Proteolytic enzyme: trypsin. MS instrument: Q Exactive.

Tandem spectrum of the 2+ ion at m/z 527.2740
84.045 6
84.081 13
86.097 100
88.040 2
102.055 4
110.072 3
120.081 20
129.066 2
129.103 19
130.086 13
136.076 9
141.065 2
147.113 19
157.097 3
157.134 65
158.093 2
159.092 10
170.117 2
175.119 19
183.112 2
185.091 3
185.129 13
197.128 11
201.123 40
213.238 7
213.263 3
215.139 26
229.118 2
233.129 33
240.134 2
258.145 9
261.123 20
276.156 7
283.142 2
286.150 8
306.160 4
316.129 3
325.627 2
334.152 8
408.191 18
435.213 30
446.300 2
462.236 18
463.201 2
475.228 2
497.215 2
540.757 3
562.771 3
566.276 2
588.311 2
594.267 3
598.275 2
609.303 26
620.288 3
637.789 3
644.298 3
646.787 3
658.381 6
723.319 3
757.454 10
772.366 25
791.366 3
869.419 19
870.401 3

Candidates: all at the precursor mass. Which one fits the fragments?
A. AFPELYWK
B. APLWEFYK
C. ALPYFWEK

C fits best.

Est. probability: 99%
What each peak is:
mz,ion
84.05,imm E-H2O
84.08,imm K-NH3
86.10,imm L/I
102.06,imm E
120.08,imm F
129.10,y1-H2O+
130.09,y1-NH3+
136.08,imm Y
147.11,y1+
157.13,a2+
159.09,imm W
185.13,b2+
233.13,int(PY-CO)
258.15,y2-H2O+
261.12,int(PY)
276.16,y2+
306.16,int(FW-CO)
316.13,int(WE)
334.15,int(FW)
408.19,int(PYF)
435.21,y6++
462.24,y3+
463.20,int(FWE)
497.22,int(YFW)
594.27,int(PYFW)
609.30,y4+
772.37,y5+
869.42,y6+